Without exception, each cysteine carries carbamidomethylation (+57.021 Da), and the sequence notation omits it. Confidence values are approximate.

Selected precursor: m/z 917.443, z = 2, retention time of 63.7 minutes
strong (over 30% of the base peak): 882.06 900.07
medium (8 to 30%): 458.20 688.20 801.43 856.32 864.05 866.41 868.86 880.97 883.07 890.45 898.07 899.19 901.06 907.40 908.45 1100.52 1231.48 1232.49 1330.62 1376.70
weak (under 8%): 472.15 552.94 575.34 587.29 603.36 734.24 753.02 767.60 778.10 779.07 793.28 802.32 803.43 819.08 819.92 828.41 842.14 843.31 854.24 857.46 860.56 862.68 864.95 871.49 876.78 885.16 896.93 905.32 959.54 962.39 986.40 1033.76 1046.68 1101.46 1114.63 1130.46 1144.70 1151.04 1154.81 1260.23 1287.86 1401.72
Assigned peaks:
458.20,y4
587.29,y5
688.20,y6
801.43,y7
986.40,y9
1100.52,y10
1231.48,y11
1330.62,y12
1401.72,y13
603.36,b6
734.24,b7
962.39,b9
1376.70,b13
575.34,a6
802.32,y7 iso1
1101.46,y10 iso1
1232.49,y11 iso1
Putative peptide: FGDIAVMNNALTEGPER - 99%
Monoisotopic mass: 1832.8727 Da
Precursor neutral mass: 1832.871 Da
Residues the ladder does not order: F1-I4, G14-R17

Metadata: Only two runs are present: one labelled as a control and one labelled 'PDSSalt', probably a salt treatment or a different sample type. Digestion was done with trypsin. Peptide fragmentation: CID. MS2 resolution: low (0.5 m/z tolerance).